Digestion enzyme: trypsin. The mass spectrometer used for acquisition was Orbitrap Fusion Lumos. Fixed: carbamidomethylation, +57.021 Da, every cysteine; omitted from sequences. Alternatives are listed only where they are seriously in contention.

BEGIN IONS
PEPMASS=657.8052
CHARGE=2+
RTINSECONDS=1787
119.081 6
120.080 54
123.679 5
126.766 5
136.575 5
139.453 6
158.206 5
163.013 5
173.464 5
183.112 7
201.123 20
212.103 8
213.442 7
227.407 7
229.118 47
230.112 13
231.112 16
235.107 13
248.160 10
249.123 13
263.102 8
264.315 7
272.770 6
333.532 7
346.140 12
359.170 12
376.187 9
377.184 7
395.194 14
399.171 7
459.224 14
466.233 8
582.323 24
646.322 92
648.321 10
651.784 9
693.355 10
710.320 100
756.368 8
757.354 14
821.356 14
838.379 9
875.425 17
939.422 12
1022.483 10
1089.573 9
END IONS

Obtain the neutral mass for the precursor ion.
First m/z − 1.00728, then × 2: 1313.596 Da.

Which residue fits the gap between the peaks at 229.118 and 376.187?
A residue mass of 147.068, that of phenylalanine (F), matches the observed gap of 147.069.

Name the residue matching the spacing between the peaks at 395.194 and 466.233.
The spacing comes out at 71.039. That corresponds to alanine (A), residue mass 71.037.

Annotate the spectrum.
{"y6+": 710.32, "y6-CH4SO+": 646.32, "imm. F": 120.08, "b2+": 229.12, "a2+": 201.12, "y8-CH4SO+": 875.43, "internal FT-H2O": 231.11, "y7-NH3+": 821.36, "y3+": 395.19, "b4-H2O+": 459.22, "internal TQ": 230.11, "internal FT": 249.12, "internal DF-CO": 235.11, "y8+": 939.42, "y2+": 248.16, "b3+": 376.19, "y7+": 838.38, "internal TQ-H2O": 212.10, "internal DF": 263.10, "y4+": 466.23, "y3-H2O+": 377.18}

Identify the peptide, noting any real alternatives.
IDFTQPM(ox)AM(ox)TK
Match confidence: almost certain
Lower-ranked matches: none in contention

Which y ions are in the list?
y2, y3, y4, y6, y7 and y8.

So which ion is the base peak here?
You are looking at y6+ at m/z 710.320, which corresponds to the last 6 residues (PMAMTK), charge 1+.